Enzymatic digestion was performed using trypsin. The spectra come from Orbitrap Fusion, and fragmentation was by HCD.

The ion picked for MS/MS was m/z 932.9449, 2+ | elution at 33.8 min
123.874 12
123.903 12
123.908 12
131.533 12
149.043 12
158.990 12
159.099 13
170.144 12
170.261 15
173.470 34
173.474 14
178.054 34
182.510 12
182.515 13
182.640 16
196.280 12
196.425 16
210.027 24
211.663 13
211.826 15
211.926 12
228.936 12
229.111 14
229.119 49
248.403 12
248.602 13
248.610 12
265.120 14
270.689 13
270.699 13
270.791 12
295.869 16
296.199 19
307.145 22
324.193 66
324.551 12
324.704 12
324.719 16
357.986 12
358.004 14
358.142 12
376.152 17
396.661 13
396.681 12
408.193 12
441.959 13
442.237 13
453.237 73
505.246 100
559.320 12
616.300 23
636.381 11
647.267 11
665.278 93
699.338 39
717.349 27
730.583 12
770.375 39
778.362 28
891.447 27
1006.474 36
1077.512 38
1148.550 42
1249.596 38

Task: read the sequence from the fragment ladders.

With a charge of 2+, the precursor at m/z 932.9449 amounts to 1863.875 Da as a neutral molecule.

Reading from the C-terminal end, the y series starts at water plus a proton (19.018):
y2 307.145: +288.127 = a mass that would fit C(+57.02) + K
y3 408.193: +101.048 = T
y4 505.246: +97.053 = P
y5 665.278: +160.032 = C(+57.02)
y6 778.362: +113.084 = L/I
y7 891.447: +113.085 = L/I
y8 1006.474: +115.027 = D
y9 1077.512: +71.038 = A
y10 1148.550: +71.038 = A
y11 1249.596: +101.046 = T
Gap between the last y ion and the whole peptide (MH+): 615.29 = an unread stretch

b ladder, read from the N-terminal end, beginning with a proton (1.007):
b 324.193: +323.186 = an unread stretch
b 453.237: +129.044 = E
b 616.300: +163.063 = Y
b 717.349: +101.049 = T

What the steps support is [323.186 Da]EYTAADLLC[Carbamidomethyl]PT[288.127 Da]; they leave the rest open. Leu and Ile weigh the same, so both are written L.

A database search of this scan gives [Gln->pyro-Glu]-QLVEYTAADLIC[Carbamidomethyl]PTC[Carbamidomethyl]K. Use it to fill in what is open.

[Gln->pyro-Glu]-QLV accounts for the 323.186 gap (calc. 323.185).
C[Carbamidomethyl]K accounts for the 288.127 gap (calc. 288.126).
The peptide's calculated mass is 1863.875 Da.

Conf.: confident
Fragment matches: 229.119 (internal VE); 265.120 (internal YT); 296.199 (a3); 307.145 (y2); 324.193 (b3); 408.193 (y3); 453.237 (b4); 505.246 (y4); 616.300 (b5); 647.267 (y5-H2O); 665.278 (y5); 699.338 (b6-H2O); 717.349 (b6); 770.375 (b7-H2O); 778.362 (y6); 891.447 (y7); 1006.474 (y8); 1077.512 (y9); 1148.550 (y10); 1249.596 (y11)